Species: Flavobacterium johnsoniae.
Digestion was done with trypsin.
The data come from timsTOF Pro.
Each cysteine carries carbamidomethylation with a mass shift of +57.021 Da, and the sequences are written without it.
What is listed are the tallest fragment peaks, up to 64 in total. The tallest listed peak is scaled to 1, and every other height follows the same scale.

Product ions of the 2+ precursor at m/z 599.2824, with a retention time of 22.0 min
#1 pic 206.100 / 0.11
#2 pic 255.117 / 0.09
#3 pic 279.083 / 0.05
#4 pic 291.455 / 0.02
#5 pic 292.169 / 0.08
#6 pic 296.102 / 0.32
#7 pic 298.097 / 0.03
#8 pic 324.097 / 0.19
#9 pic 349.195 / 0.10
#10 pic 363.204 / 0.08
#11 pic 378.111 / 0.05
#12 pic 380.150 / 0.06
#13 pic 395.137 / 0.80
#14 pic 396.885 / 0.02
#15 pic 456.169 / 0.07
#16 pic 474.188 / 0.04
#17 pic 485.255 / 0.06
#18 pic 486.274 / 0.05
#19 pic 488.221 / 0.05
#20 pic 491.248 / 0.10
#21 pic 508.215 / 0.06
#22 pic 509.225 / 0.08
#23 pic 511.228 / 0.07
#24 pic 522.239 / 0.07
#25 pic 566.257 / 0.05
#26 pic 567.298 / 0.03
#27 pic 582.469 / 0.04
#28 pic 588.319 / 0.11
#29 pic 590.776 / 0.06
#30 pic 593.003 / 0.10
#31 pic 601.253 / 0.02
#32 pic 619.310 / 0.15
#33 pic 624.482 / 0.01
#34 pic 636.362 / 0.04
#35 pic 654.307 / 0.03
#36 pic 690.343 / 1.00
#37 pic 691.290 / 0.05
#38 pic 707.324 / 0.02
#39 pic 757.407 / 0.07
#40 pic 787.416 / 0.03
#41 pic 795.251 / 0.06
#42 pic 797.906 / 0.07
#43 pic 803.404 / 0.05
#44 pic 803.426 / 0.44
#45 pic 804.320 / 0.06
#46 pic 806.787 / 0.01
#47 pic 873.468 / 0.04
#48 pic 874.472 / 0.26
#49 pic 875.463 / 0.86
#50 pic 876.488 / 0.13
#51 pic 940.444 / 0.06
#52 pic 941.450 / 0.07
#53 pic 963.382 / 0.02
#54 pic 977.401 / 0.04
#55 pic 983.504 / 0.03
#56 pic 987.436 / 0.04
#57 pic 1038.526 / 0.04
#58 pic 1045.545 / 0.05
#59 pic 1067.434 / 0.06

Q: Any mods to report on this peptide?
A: Modifications to report: none.

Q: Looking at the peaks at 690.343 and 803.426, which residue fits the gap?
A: Taking the difference yields 113.083, in agreement with leucine or isoleucine (L/I), residue mass 113.084.

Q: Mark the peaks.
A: 491.248 [y5] | 619.310 [y6 +Q] | 690.343 [y7 +A] | 803.426 [y8 +I] | 874.472 [y9 +A] | 324.097 [b2 +CY] | 395.137 [b3 +A] | 508.215 [b4 +I] | 707.324 [b6 +AQ] | 977.401 [b9-NH3] | 296.102 [a2] | 590.776 [precursor-NH3++]

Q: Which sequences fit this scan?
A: CYAIAQEASGK
Posterior probability: 0.99

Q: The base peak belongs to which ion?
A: The signal at m/z 690.343 corresponds to y7, namely the last 7 residues (AQEASGK), charge 1+.

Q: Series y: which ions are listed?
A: y5, y6, y7, y8 and y9.

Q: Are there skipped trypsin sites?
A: None present.